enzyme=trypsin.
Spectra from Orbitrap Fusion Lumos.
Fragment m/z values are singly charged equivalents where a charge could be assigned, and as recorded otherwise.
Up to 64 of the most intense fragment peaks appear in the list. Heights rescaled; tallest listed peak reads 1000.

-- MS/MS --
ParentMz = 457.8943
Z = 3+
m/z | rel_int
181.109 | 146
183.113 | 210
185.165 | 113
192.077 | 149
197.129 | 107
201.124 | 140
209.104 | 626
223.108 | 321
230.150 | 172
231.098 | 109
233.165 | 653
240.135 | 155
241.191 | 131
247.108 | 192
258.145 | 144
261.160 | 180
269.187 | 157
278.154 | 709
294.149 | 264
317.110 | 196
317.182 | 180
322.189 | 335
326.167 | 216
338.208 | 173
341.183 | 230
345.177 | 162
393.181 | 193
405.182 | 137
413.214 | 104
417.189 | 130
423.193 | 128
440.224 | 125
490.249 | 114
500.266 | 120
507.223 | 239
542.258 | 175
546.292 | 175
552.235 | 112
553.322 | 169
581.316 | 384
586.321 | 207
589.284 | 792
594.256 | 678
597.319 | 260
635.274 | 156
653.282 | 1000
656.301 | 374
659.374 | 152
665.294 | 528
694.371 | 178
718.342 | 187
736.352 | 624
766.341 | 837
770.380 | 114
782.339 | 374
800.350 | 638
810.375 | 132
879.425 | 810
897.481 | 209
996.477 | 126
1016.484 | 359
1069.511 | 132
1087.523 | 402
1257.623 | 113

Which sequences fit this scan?
NGIAHLTASNDMK
Confidence: confident, 99%
Other candidates: nothing close

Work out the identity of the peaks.
y2+ 278.15; int. SND 317.11; int. IAH 322.19; y3+ 393.18; b10++ 490.25; y4+ 507.22; y5+ 594.26; y6+ 665.29; y7+ 766.34; y8+ 879.43; y9+ 1016.48; y10-H2O+ 1069.51; y10+ 1087.52; y12+ 1257.62

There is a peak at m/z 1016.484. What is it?
That's y9+ at m/z 1016.484, in other words the last 9 residues (HLTASNDMK), charge 1+.

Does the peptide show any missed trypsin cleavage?
It has none.

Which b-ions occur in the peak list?
b10.